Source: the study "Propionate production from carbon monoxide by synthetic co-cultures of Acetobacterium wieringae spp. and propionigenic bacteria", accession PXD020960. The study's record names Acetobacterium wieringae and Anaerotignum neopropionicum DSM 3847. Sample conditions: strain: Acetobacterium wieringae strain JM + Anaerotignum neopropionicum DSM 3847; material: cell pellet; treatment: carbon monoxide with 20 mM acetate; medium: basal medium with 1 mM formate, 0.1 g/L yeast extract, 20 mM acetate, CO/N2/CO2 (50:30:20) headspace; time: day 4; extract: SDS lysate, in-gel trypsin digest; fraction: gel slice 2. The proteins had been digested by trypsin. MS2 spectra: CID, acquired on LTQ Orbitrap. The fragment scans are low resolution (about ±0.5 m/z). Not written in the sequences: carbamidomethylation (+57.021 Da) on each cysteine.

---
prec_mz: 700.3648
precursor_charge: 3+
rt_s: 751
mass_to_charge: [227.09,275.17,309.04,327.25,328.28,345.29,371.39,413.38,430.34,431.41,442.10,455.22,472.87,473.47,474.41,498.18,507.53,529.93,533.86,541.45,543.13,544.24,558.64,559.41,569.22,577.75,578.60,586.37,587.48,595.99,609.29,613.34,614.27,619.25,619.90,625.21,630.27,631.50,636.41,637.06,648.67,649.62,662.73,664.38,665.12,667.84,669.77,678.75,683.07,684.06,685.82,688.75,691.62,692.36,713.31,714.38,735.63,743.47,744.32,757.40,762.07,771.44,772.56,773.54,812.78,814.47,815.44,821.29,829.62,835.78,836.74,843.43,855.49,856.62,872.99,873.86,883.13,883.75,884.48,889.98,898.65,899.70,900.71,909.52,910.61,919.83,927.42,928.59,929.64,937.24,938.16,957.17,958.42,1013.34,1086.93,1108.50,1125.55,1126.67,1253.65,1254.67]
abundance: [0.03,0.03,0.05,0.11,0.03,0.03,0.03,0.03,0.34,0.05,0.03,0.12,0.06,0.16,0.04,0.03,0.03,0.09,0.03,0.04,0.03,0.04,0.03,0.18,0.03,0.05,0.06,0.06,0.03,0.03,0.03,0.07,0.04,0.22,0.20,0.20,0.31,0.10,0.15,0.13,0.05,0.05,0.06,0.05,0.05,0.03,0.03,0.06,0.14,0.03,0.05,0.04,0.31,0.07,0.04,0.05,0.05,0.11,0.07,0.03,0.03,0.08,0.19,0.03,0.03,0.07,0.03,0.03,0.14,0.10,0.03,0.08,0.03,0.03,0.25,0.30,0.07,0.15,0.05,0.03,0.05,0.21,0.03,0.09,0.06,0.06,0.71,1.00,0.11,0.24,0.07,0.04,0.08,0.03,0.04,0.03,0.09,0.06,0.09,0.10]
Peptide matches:
  LIQSGDVKGDKDAAAAEPASR, probability 0.99
Mods: none
Molecular formula: C87H147N27O33
Monoisotopic mass: 2098.0655 Da
Explained intensity: 28%
Backbone bonds with an ion: 10 of 20
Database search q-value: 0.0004
Peak identities:
- a3, 327.25
- y4, 430.34
- y4 M+1, 431.41
- y5, 559.41
- b12-H2O^2, 619.90
- y19^3, 625.21
- y6 or y13^2, 630.27
- y15^2, 743.47
- y8, 772.56
- y8 M+1, 773.54
- y17^2, 829.62
- b17^2, 835.78
- y9, 843.43
- y18^2, 872.99
- b9, 898.65
- y19^2, 937.24
- y10, 958.42